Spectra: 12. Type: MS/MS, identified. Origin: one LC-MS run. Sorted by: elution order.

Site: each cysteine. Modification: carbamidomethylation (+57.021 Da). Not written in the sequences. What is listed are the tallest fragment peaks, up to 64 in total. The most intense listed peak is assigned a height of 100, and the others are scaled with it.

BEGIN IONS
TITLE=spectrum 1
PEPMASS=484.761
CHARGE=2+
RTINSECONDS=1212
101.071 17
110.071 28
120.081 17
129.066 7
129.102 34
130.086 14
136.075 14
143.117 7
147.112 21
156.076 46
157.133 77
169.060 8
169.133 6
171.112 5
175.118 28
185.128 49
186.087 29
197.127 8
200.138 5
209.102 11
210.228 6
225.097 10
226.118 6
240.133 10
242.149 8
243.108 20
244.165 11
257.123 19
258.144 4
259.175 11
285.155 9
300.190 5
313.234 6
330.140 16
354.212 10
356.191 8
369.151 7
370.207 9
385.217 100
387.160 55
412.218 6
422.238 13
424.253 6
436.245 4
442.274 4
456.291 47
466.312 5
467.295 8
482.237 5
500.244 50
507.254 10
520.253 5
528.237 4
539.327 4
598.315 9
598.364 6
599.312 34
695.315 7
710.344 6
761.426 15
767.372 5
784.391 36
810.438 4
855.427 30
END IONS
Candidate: IAGQVLGSSH
P(correct): 99%
Modified residues: none
Matched intensity: 56%
Cleavages seen: 9 of 9
Explained peaks: {"y1": 156.076, "y2": 243.108, "y3": 330.140, "y4": 387.160, "y5": 500.244, "y6": 599.312, "y8": 784.391, "y9": 855.427, "b2": 185.128, "b3": 242.149, "b4": 370.207, "y2-H2O": 225.097, "y4-H2O": 369.151, "y5-H2O": 482.237, "y7-NH3": 710.344, "y8-NH3": 767.372, "a2": 157.133, "int AG": 129.066, "int LG-CO": 143.117, "int LG": 171.112, "int GQ": 186.087, "int LGS-H2O": 240.133, "int AGQ": 257.123, "int LGS": 258.144, "int GQV": 285.155, "int AGQV": 356.191, "imm(Q)": 101.071, "imm(H)": 110.071}

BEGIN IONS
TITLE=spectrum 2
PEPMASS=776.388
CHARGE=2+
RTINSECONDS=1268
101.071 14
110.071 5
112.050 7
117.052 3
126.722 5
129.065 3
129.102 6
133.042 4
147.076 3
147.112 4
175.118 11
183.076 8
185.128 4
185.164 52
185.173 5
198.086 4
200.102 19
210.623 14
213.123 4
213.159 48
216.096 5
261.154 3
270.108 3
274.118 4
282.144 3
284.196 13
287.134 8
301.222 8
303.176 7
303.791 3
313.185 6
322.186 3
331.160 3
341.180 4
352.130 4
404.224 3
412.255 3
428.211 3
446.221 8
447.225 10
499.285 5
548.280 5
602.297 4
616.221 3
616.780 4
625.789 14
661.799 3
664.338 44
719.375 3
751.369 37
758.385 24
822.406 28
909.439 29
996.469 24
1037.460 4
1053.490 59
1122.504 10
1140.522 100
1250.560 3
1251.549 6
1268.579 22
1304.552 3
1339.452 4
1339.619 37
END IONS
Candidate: VIAQSGSSASPYTGAR
P(correct): 99%
Modified residues: none
Matched intensity: 79%
Cleavages seen: 12 of 15
Explained peaks: {"y1": 175.118, "y3": 303.176, "y4": 404.224, "y6": 664.338, "y7": 751.369, "y8": 822.406, "y9": 909.439, "y10": 996.469, "y11": 1053.490, "y12": 1140.522, "y13": 1268.579, "y14": 1339.619, "b2": 213.159, "b3": 284.196, "b4": 412.255, "b5": 499.285, "y9-H2O++": 446.221, "y12-H2O": 1122.504, "y13-H2O": 1250.560, "y13-NH3": 1251.549, "y13-H2O++": 625.789, "y14-NH3++": 661.799, "a2": 185.164, "int GA": 129.065, "int IA": 185.128, "int QS-H2O": 198.086, "int AQ": 200.102, "int QS": 216.096, "int AQS": 287.134, "int IAQ": 313.185, "imm(Q)": 101.071}

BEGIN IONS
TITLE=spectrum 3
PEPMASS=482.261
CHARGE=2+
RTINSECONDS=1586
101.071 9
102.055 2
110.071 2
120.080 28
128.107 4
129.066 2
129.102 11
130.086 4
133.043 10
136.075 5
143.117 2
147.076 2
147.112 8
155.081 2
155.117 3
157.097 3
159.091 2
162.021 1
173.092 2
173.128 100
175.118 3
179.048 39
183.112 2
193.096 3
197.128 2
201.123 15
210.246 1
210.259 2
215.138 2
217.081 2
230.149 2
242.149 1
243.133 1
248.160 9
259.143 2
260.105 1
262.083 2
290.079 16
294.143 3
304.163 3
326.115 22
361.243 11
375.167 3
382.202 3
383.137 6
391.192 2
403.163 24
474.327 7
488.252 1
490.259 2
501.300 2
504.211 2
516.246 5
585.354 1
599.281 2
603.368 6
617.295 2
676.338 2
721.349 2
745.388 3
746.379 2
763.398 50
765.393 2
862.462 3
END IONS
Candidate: TVCEILTK
P(correct): 99%
Modified residues: only the fixed ones
Matched intensity: 63%
Cleavages seen: 7 of 7
Explained peaks: {"y1": 147.112, "y2": 248.160, "y3": 361.243, "y4": 474.327, "y5": 603.368, "y6": 763.398, "y6++": 382.202, "y7": 862.462, "b2": 201.123, "y1-H2O": 129.102, "y1-NH3": 130.086, "y2-H2O": 230.149, "y5-H2O": 585.354, "y6-H2O": 745.388, "b2-H2O": 183.112, "a2": 173.128, "int LT-H2O": 197.128, "int LT": 215.138, "int EI": 243.133, "int VC": 260.105, "int CE-CO": 262.083, "int CE": 290.079, "int CEI": 403.163, "int CEIL": 516.246, "imm(E)": 102.055, "imm(C(cam))": 133.043}

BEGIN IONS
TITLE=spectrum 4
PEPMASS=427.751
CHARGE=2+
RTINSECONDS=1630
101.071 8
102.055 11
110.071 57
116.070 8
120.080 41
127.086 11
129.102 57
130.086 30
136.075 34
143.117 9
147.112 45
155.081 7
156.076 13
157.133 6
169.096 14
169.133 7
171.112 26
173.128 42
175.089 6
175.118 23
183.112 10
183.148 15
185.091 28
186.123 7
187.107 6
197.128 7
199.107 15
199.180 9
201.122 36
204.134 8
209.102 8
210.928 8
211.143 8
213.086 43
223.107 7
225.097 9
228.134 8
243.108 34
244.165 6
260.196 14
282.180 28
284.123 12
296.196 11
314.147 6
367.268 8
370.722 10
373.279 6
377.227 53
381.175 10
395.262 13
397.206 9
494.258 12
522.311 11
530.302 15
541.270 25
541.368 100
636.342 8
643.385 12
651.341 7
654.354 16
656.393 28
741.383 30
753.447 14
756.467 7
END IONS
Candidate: TPDPALLK
P(correct): 99%
Modified residues: none
Matched intensity: 40%
Cleavages seen: 6 of 7
Explained peaks: {"y1": 147.112, "y2": 260.196, "y3": 373.279, "y5": 541.368, "y6": 656.393, "y7": 753.447, "y7++": 377.227, "b2": 199.107, "y1-H2O": 129.102, "y1-NH3": 130.086, "a2": 171.112, "int PAL": 282.180, "int DPA": 284.123, "int PDPA": 381.175, "int PALL": 395.262, "int DPAL": 397.206, "int PDPAL": 494.258}

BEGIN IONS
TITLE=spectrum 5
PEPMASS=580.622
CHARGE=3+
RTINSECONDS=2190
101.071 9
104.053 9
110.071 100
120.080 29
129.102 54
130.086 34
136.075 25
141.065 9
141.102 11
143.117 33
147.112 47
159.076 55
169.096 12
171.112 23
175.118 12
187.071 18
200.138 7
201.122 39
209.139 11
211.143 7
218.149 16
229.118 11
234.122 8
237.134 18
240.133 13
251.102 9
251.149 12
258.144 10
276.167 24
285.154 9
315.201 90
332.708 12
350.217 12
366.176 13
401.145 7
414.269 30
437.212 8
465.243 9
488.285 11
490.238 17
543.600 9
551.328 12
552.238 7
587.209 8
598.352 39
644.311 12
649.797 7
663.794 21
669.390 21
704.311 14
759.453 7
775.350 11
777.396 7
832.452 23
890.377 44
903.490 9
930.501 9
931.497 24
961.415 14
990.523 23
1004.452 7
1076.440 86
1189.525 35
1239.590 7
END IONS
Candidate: DAFRPGMDADIHVPAK
P(correct): 99%
Modified residues: none
Matched intensity: 71%
Cleavages seen: 12 of 15
Explained peaks: {"y1": 147.112, "y2": 218.149, "y3": 315.201, "y4": 414.269, "y5": 551.328, "y5++": 276.167, "y6++": 332.708, "y14++": 777.396, "b2": 187.071, "b4": 490.238, "b6": 644.311, "b7": 775.350, "b8": 890.377, "b9": 961.415, "b10": 1076.440, "b11": 1189.525, "b12++": 663.794, "y1-H2O": 129.102, "y1-NH3": 130.086, "y2-H2O": 200.138, "y2-NH3": 201.122, "a2": 159.076, "int PA-CO": 141.102, "int PA": 169.096, "int HV-CO": 209.139, "int DI": 229.118, "int HV": 237.134, "int IH": 251.149, "int IHV": 350.217, "int DIH": 366.176, "int PGMD": 401.145, "int ADIH": 437.212, "int DIHV": 465.243, "int PGMDAD": 587.209, "imm(M)": 104.053, "imm(H)": 110.071, "imm(F)": 120.080}

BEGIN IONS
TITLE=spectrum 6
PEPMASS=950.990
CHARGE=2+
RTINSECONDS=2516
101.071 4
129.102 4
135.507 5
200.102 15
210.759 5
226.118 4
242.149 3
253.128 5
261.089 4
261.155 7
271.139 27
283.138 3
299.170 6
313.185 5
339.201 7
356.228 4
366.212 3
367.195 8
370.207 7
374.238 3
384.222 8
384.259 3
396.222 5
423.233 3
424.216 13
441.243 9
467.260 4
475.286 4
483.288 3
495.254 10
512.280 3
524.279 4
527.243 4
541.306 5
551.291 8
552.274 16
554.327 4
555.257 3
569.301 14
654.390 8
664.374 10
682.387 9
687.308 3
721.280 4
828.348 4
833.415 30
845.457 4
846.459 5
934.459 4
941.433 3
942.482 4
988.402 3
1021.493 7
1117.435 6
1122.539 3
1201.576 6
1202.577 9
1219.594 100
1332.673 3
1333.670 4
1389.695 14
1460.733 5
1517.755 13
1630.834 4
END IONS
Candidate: QAALGAGIPTSTPCTTINK
P(correct): 99%
Modified residues: only the fixed ones
Matched intensity: 83%
Cleavages seen: 14 of 18
Explained peaks: {"y2": 261.155, "y3": 374.238, "y4": 475.286, "y7": 833.415, "y8": 934.459, "y9": 1021.493, "y10": 1122.539, "y11": 1219.594, "y12": 1332.673, "y13": 1389.695, "y14": 1460.733, "y15": 1517.755, "y16": 1630.834, "b2": 200.102, "b3": 271.139, "b4": 384.222, "b5": 441.243, "b6": 512.280, "b7": 569.301, "b8": 682.387, "y1-H2O": 129.102, "y3-H2O": 356.228, "y11-H2O": 1201.576, "y11-NH3": 1202.577, "b3-H2O": 253.128, "b4-H2O": 366.212, "b4-NH3": 367.195, "b5-H2O": 423.233, "b5-NH3": 424.216, "b6-NH3": 495.254, "b7-H2O": 551.291, "b7-NH3": 552.274, "b8-H2O": 664.374, "a1": 101.071, "a7": 541.306, "a8": 654.390, "prec-NH3++": 942.482, "int ALG": 242.149, "int LGAG": 299.170, "int AALG": 313.185, "int AGIP": 339.201, "int PCTTIN": 687.308, "y12 M+1": 1333.670}

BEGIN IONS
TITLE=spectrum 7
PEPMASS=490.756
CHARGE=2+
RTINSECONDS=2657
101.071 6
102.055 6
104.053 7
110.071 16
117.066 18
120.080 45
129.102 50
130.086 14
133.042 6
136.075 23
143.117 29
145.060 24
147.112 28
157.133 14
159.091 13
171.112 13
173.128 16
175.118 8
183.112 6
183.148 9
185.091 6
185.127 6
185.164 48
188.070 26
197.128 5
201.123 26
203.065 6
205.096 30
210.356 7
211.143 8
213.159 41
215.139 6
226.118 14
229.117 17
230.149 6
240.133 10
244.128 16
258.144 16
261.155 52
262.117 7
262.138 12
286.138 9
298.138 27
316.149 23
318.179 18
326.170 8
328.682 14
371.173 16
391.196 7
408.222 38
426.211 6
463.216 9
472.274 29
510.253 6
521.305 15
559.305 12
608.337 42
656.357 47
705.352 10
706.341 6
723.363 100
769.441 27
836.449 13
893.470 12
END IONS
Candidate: SGIDSLFNK
P(correct): 99%
Modified residues: none
Matched intensity: 49%
Cleavages seen: 8 of 8
Explained peaks: {"y1": 147.112, "y2": 261.155, "y3": 408.222, "y4": 521.305, "y5": 608.337, "y6": 723.363, "y7": 836.449, "y8": 893.470, "b2": 145.060, "b3": 258.144, "y1-H2O": 129.102, "y1-NH3": 130.086, "y2-NH3": 244.128, "y3-NH3": 391.196, "y6-H2O": 705.352, "y6-NH3": 706.341, "b3-H2O": 240.133, "a2": 117.066, "a3": 230.149, "int GID": 286.138, "int IDS-H2O": 298.138, "int IDS": 316.149, "int DSLF": 463.216, "imm(F)": 120.080}

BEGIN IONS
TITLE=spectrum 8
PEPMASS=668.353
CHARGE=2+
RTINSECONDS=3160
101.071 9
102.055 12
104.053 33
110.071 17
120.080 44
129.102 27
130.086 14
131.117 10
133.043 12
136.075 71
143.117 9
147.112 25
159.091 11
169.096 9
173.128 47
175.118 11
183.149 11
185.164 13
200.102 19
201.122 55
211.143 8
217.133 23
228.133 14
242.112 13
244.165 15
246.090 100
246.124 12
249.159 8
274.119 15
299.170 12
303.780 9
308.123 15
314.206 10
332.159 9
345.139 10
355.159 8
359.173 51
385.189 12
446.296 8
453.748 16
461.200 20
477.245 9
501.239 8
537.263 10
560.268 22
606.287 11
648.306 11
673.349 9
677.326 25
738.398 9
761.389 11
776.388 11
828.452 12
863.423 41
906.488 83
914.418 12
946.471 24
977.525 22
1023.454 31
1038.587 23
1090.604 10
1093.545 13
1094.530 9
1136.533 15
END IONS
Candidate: MNLAPAYEVLSK
P(correct): 99%
Modified residues: none
Matched intensity: 43%
Cleavages seen: 6 of 11
Explained peaks: {"y1": 147.112, "y4": 446.296, "y6": 738.398, "y8": 906.488, "y8++": 453.748, "y9": 977.525, "y10": 1090.604, "b2": 246.090, "b3": 359.173, "y1-H2O": 129.102, "y1-NH3": 130.086, "int NLA": 299.170, "int PAY": 332.159, "int PAYE": 461.200, "int PAYEV": 560.268, "int PAYEVL": 673.349, "imm(E)": 102.055, "imm(M)": 104.053, "imm(Y)": 136.075}

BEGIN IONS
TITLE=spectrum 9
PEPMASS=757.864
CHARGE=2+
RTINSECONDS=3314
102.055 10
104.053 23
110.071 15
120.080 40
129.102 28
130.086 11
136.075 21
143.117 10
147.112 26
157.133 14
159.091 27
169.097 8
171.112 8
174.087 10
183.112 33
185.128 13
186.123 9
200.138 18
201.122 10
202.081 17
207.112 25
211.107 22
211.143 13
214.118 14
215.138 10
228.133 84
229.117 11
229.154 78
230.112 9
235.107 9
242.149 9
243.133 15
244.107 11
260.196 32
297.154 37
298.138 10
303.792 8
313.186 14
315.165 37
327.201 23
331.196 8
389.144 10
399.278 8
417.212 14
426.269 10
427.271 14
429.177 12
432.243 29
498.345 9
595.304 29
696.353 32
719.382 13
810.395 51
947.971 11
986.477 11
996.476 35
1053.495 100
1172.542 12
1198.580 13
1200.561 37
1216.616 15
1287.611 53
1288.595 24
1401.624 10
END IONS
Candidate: LNSFGWNTYGDLK
P(correct): 99%
Modified residues: none
Matched intensity: 58%
Cleavages seen: 10 of 12
Explained peaks: {"y1": 147.112, "y2": 260.196, "y4": 432.243, "y5": 595.304, "y6": 696.353, "y7": 810.395, "y8": 996.476, "y9": 1053.495, "y10": 1200.561, "b2": 228.133, "b3": 315.165, "y1-H2O": 129.102, "y1-NH3": 130.086, "b2-NH3": 211.107, "b3-H2O": 297.154, "b3-NH3": 298.138, "a2": 200.138, "int NS-CO": 174.087, "int DL-CO": 201.122, "int NS": 202.081, "int SF-CO": 207.112, "int DL": 229.117, "int SF": 235.107, "int GW": 244.107, "imm(F)": 120.080, "imm(Y)": 136.075, "imm(W)": 159.091}

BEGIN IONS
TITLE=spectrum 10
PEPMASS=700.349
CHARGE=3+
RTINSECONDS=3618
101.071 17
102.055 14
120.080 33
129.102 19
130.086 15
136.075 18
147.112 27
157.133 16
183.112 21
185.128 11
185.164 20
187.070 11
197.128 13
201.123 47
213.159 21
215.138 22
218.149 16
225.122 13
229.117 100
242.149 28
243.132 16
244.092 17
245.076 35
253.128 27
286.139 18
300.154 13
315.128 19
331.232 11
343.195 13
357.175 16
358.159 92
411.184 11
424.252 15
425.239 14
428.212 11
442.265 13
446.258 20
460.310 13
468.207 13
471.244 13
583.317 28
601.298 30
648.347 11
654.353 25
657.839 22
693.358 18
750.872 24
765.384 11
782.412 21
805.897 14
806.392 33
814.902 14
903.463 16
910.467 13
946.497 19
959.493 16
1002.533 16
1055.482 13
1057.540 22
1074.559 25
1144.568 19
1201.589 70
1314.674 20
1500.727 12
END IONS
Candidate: LDELQDALGSFQQAHDLAK
P(correct): 99%
Modified residues: none
Matched intensity: 75%
Cleavages seen: 17 of 18
Explained peaks: {"y1": 147.112, "y2": 218.149, "y3": 331.232, "y4": 446.258, "y5": 583.317, "y6": 654.353, "y7": 782.412, "y8": 910.467, "y9": 1057.540, "y10": 1144.568, "y11": 1201.589, "y11++": 601.298, "y12": 1314.674, "y12++": 657.839, "y13++": 693.358, "y14": 1500.727, "y14++": 750.872, "y15++": 814.902, "b2": 229.117, "b3": 358.159, "b4": 471.244, "y1-H2O": 129.102, "y1-NH3": 130.086, "y7-NH3": 765.384, "y15-H2O++": 805.897, "y15-NH3++": 806.392, "a2": 201.123, "int AL-CO": 157.133, "int AL": 185.128, "int DA": 187.070, "int EL-CO": 215.138, "int EL-H2O": 225.122, "int LQ": 242.149, "int EL": 243.132, "int QD": 244.092, "int DE": 245.076, "int DAL": 300.154, "int QDA": 315.128, "int LQD": 357.175, "int LQDA": 428.212, "imm(Q)": 101.071, "imm(E)": 102.055, "imm(F)": 120.080}

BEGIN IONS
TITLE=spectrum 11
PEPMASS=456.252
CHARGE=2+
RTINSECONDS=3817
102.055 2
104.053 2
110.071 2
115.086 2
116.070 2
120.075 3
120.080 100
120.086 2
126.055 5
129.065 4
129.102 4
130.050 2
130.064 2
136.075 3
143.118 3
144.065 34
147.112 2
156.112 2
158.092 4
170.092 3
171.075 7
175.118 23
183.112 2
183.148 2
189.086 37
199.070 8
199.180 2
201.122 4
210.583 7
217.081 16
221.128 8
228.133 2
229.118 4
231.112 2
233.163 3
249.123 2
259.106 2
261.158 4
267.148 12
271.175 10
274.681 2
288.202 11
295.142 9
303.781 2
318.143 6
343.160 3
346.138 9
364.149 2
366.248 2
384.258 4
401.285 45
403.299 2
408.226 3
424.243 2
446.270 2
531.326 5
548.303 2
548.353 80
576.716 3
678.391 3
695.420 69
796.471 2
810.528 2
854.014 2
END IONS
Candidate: DTFFLLR
P(correct): 99%
Modified residues: none
Matched intensity: 77%
Cleavages seen: 6 of 6
Explained peaks: {"y1": 175.118, "y2": 288.202, "y3": 401.285, "y4": 548.353, "y4++": 274.681, "y5": 695.420, "y6": 796.471, "b2": 217.081, "b3": 364.149, "y1-NH3": 158.092, "y2-NH3": 271.175, "y3-NH3": 384.258, "y4-NH3": 531.326, "y5-NH3": 678.391, "b2-H2O": 199.070, "b3-H2O": 346.138, "a2": 189.086, "int TF-CO": 221.128, "int TF-H2O": 231.112, "int FL-CO": 233.163, "int TF": 249.123, "int FL": 261.158, "int FF-CO": 267.148, "int FF": 295.142, "int FFL": 408.226, "imm(F)": 120.080}

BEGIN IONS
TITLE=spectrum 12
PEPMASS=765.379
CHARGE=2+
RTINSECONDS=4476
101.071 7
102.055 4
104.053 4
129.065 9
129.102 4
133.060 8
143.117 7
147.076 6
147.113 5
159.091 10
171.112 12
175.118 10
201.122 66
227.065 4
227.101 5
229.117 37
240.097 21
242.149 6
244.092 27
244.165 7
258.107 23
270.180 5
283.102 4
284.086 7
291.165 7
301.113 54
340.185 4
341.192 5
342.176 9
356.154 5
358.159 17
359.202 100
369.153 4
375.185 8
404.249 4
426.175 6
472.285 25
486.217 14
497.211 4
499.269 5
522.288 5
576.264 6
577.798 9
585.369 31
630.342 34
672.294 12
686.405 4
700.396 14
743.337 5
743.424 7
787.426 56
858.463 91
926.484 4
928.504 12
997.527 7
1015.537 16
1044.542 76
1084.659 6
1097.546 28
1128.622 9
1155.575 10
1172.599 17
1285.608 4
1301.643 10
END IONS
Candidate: DIEQWASDLLPSR
P(correct): 99%
Modified residues: none
Matched intensity: 65%
Cleavages seen: 10 of 12
Explained peaks: {"y1": 175.118, "y3": 359.202, "y4": 472.285, "y5": 585.369, "y6": 700.396, "y7": 787.426, "y8": 858.463, "y9": 1044.542, "y10": 1172.599, "y11": 1301.643, "b2": 229.117, "b3": 358.159, "b4": 486.217, "b5": 672.294, "b6": 743.337, "y3-H2O": 341.192, "y3-NH3": 342.176, "y10-NH3": 1155.575, "y10-H2O++": 577.798, "a2": 201.122, "int EQ-H2O": 240.097, "int EQ": 258.107, "imm(Q)": 101.071, "imm(E)": 102.055, "imm(W)": 159.091}

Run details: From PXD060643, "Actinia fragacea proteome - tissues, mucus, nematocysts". Origin (species): Actinia fragacea. The peptides come from proteins digested with trypsin. The mass spectrometer used was Q Exactive HF, with HCD as the fragmentation method.